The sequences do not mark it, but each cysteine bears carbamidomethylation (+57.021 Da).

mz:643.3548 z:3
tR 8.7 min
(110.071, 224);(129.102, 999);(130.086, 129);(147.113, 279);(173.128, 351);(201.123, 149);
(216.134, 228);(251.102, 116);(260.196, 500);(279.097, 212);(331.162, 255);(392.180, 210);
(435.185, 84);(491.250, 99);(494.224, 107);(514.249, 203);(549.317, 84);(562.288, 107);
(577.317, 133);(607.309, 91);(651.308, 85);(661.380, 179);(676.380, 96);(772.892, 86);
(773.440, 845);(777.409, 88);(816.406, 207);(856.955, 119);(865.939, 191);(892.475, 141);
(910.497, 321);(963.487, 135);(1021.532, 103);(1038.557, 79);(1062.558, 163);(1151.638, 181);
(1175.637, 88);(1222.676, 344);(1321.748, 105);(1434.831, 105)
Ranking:
* SKDYIVALQHPVTTDIK (firm, 99%)
Calculated mass: 1927.0415 Da
Error: +0.6 ppm
Intensity explained: 83%
Bonds covered: 13 of 16
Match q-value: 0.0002
Observed mass: 1927.043 Da
Order not shown by the fragments: S1-K2, T13-D15
Peak identities: [(110.071, "immonium H"), (129.102, "y1-H2O"), (130.086, "y1-NH3"), (147.113, "y1"), (173.128, "int. VT-CO"), (201.123, "int. VT"), (216.134, "b2"), (251.102, "int. DY-CO"), (260.196, "y2"), (279.097, "int. DY"), (331.162, "b3"), (392.180, "int. DYI"), (491.250, "int. DYIV"), (494.224, "b4"), (514.249, "int. PVTTD"), (577.317, "y5"), (607.309, "b5"), (661.380, "y12++"), (676.380, "y6"), (773.440, "y7"), (777.409, "b7"), (856.955, "y15++"), (910.497, "y8"), (1021.532, "y9-NH3"), (1038.557, "y9"), (1151.638, "y10"), (1222.676, "y11"), (1321.748, "y12"), (1434.831, "y13")]

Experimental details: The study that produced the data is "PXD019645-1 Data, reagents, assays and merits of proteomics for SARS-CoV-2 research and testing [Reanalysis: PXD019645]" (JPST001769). The proteins were cleaved with trypsin. The instrument was Orbitrap Fusion Lumos.